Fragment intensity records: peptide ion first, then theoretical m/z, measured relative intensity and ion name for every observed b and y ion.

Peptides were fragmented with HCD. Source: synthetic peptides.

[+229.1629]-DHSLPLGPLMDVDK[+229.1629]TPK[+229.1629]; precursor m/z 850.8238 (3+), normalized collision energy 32
241.632; 1 "b2 2+"
285.148; 6 "b3 2+"
341.690; 7 "b4 2+"
345.197; 71 "b1"
376.276; 44 "y1"
390.216; 4 "b5 2+"
446.758; 2 "b6 2+"
466.321; 53 "y4 2+"
473.328; 93 "y2"
475.269; 6 "b7 2+"
482.256; 44 "b2"
523.834; 6 "y5 2+"
569.288; 100 "b3"
573.368; 33 "y6 2+"
574.376; 22 "y3"
630.882; 4 "y7 2+"
682.372; 84 "b4"
696.402; 9 "y8 2+"
703.371; 2 "b11 2+"
779.425; 12 "b5"
801.470; 15 "y10 2+"
829.981; 19 "y11 2+"
886.523; 6 "y12 2+"
892.509; 17 "b6"
935.050; 29 "y13 2+"
949.530; 15 "b7"
989.048; 3 "b14 2+"
991.592; 6 "y14 2+"
1035.108; 2 "y15 2+"
1039.571; 2 "b15 2+"
1046.661; 9 "y5"
1103.637; 3 "y16 2+"
1145.729; 6 "y6"
1159.667; 4 "b9"
1260.756; 7 "y7"
1391.797; 5 "y8"
1405.735; 5 "b11"
1601.934; 3 "y10"
1619.830; 5 "b13"
1658.955; 4 "y11"
1772.039; 2 "y12"
1869.092; 3 "y13"

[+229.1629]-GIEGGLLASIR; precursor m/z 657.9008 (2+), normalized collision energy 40
175.119; 100 "y1"
287.192; 53 "b1"
288.203; 16 "y2"
375.235; 10 "y3"
400.276; 26 "b2"
446.272; 10 "y4"
529.318; 23 "b3"
559.356; 7 "y5"
586.340; 8 "b4"
643.361; 59 "b5"
672.440; 2 "y6"
729.462; 11 "y7"
756.445; 89 "b6"
786.483; 35 "y8"
869.529; 29 "b7"
915.526; 16 "y9"
940.567; 18 "b8"
1027.599; 11 "b9"
1028.610; 12 "y10"

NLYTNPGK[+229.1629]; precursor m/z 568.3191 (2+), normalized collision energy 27
228.134; 20 "b2"
322.700; 4 "y4 2+"
376.276; 10 "y1"
391.198; 26 "b3"
433.297; 8 "y2"
454.756; 7 "y6 2+"
492.245; 6 "b4"
530.350; 100 "y3"
606.288; 3 "b5"
644.393; 23 "y4"
745.441; 31 "y5"
908.504; 12 "y6"

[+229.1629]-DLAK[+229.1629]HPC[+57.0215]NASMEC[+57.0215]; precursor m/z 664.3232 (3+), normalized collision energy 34
179.048; 65 "y1"
308.091; 7 "y2"
345.197; 28 "b1"
439.132; 3 "y3"
443.792; 29 "b4 2+"
458.281; 5 "b2"
512.321; 100 "b5 2+"
529.318; 5 "b3"
640.863; 3 "b7 2+"
697.884; 18 "b8 2+"
733.403; 17 "b9 2+"
776.919; 16 "b10 2+"
842.439; 5 "b11 2+"
886.576; 4 "b4"
906.961; 4 "b12 2+"
1023.635; 8 "b5"